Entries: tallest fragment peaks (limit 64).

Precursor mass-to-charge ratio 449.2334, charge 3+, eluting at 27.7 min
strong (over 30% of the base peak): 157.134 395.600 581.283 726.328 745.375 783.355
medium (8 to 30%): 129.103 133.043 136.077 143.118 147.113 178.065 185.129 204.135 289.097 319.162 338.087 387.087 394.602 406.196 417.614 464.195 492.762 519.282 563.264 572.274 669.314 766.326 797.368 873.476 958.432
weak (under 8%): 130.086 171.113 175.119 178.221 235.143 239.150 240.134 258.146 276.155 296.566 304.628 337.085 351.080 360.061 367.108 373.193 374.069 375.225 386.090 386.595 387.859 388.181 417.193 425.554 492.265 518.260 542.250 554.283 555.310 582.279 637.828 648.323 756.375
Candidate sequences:
- ALC[Carbamidomethyl]QKPEISN[Deamidated]GK (99%)
Modified residues: carbamidomethylation on C3 and deamidation on N10; Monoisotopic mass: 1344.6708 Da; Precursor mass error: +5.7 ppm; Backbone bonds with an ion: 10 of 11; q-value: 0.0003; Observed mass: 1344.678 Da
Labelled peaks: a2 at 157.134, y10++ at 581.283, y7 at 745.375, y2 at 204.135, b10-NH3++ at 563.264, y1-H2O at 129.103, y4 at 406.196, y3 at 319.162, y8 at 873.476, imm(C(cam)) at 133.043, y9-NH3++ at 492.762, y1 at 147.113, b2 at 185.129, y5 at 519.282, y10-H2O++ at 572.274, internal PEISN[Deamidated] at 542.250, y9-H2O++ at 492.265, y10+++ at 387.859, y11++ at 637.828, internal C[Carbamidomethyl]QK at 417.193, y7++ at 373.193, y1-NH3 at 130.086, y4-H2O at 388.181, y6 at 648.323, y11+++ at 425.554

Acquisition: Cleaved with trypsin. For these measurements the instrument was Orbitrap Fusion Lumos and fragmentation was done by HCD.